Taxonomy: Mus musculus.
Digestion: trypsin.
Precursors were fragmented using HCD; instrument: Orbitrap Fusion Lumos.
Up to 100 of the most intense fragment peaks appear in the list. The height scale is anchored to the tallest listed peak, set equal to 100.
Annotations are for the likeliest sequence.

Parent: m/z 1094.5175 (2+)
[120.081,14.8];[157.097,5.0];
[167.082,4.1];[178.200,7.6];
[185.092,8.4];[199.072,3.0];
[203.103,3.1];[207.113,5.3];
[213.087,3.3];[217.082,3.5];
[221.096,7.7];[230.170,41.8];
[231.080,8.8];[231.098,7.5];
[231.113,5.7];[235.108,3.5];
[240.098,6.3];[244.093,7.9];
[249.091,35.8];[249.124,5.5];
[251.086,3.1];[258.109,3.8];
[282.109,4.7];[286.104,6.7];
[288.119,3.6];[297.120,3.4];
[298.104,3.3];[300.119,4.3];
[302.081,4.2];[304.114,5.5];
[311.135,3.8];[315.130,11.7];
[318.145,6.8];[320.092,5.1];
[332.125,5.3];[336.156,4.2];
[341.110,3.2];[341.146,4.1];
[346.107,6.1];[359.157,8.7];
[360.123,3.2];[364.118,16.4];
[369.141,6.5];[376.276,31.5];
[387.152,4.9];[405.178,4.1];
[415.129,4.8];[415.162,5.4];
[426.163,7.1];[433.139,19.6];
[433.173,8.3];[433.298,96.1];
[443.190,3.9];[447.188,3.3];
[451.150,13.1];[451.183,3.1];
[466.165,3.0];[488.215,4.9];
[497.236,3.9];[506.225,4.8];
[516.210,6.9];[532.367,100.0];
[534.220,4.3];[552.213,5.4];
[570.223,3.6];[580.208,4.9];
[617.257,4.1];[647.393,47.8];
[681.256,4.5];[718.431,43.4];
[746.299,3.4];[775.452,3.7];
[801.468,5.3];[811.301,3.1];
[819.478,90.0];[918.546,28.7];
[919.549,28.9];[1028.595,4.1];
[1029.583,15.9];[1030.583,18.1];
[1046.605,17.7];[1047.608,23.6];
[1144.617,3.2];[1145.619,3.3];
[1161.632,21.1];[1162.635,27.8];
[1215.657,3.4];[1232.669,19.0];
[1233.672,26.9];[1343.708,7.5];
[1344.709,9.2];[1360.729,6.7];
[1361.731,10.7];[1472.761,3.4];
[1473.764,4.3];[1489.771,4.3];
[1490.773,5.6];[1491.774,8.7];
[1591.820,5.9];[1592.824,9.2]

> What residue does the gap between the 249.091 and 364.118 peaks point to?
Taking the difference yields 115.027, in agreement with aspartate (D), residue mass 115.027.

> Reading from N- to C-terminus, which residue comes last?
K (lysine).

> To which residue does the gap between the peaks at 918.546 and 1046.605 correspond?
For a gap of 128.059, the match is glutamine (Q), with residue mass 128.059.

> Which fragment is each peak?
120.081: F immonium | 157.097: internal VG | 185.092: b2-CH4SO+ | 199.072: internal TD-H2O | 203.103: internal TE-CO | 207.113: internal SF-CO | 213.087: internal TE-H2O | 217.082: internal TD | 221.096: a2+ | 230.170: cleaved tag | 231.080: b2-H2O+ | 231.098: internal TE | 231.113: internal FT-H2O | 235.108: internal SF | 240.098: internal EQ-H2O | 244.093: internal DQ | 249.091: b2+ | 249.124: internal FT | 258.109: internal EQ | 286.104: internal TDS-H2O | 288.119: internal TAD | 300.119: b3-CH4SO+ | 304.114: internal TDS | 315.130: internal QAD | 318.145: internal SFT-H2O | 336.156: internal SFT | 341.146: internal TEQ-H2O | 346.107: b3-H2O+ | 359.157: internal TEQ | 364.118: b3+ | 376.276: y1+ | 387.152: b4-CH4SO+ | 433.139: b4-H2O+ | 433.298: y2+ | 443.190: internal QADQ | 451.150: b4+ | 451.183: internal TDSF | 506.225: internal FTEQ | 532.367: y3+ | 534.220: b5-CH4SO+ | 580.208: b5-H2O+ | 647.393: y4+ | 681.256: b6-H2O+ | 718.431: y5+ | 801.468: y6-H2O+ | 819.478: y6+ | 918.546: y7+ | 919.549: y7+ iso1 | 1028.595: y8-H2O+ | 1029.583: y8-NH3+ | 1030.583: y8-NH3+ iso1 | 1046.605: y8+ | 1161.632: y9+ | 1162.635: y9+ iso1 | 1232.669: y10+ | 1233.672: y10+ iso1 | 1343.708: y11-NH3+ | 1344.709: y11-NH3+ iso1 | 1360.729: y11+ | 1361.731: y11+ iso1 | 1489.771: y12+ | 1490.773: y12+ iso1 | 1491.774: y12+ iso2

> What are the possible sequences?
M(ox)TDSFTEQADQVTADVGK(tmt) (confidence 99%)